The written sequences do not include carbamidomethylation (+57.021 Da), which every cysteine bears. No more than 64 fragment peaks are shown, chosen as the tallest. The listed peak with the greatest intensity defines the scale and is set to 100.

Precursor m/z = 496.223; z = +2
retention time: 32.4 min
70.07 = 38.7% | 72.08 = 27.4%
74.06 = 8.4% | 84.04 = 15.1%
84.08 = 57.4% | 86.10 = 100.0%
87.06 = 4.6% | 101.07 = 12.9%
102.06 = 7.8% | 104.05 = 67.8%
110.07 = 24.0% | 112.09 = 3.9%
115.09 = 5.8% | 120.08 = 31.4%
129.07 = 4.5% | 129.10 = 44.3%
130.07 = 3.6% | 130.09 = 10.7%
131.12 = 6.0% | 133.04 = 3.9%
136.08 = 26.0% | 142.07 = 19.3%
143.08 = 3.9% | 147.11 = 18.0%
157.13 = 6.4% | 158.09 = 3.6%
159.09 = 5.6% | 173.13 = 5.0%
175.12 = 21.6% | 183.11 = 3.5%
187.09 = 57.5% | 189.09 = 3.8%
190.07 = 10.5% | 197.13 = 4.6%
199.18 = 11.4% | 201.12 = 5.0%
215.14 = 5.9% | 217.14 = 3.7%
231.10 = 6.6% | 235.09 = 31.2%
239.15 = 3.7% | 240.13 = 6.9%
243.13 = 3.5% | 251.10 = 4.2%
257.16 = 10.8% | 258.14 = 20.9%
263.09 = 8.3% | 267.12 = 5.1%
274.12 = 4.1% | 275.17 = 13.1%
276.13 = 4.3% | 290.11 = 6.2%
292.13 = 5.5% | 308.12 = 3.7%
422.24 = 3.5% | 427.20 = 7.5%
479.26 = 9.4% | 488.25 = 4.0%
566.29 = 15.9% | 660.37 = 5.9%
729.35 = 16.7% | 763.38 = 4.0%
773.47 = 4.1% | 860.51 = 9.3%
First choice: MMYSGFQK (near certain)
Calculated monoisotopic mass: 990.4303 Da; Intensity explained: 48%; Bonds covered: 6 of 7; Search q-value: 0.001; Observed mass: 990.431 Da; Order taken from the database: none
Matched peaks: {"y1": 147.11, "y2": 275.17, "y3": 422.24, "y4": 479.26, "y4^2": 240.13, "y5": 566.29, "y6": 729.35, "b2": 263.09, "y1-H2O": 129.10, "y1-NH3": 130.09, "y2-H2O": 257.16, "y2-NH3": 258.14, "a2": 235.09, "int(SGF-H2O)": 274.12, "int(YSG-H2O)": 290.11, "int(SGF)": 292.13, "int(YSG)": 308.12, "imm(Q-NH3)": 84.04, "imm(K-NH3)": 84.08, "imm(Q)": 101.07, "imm(M)": 104.05, "imm(F)": 120.08, "imm(Y)": 136.08}

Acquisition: The sample was obtained from Ovis aries. The sample: strain: hair sheep. For digestion, trypsin was used. Instrument: Q Exactive Plus.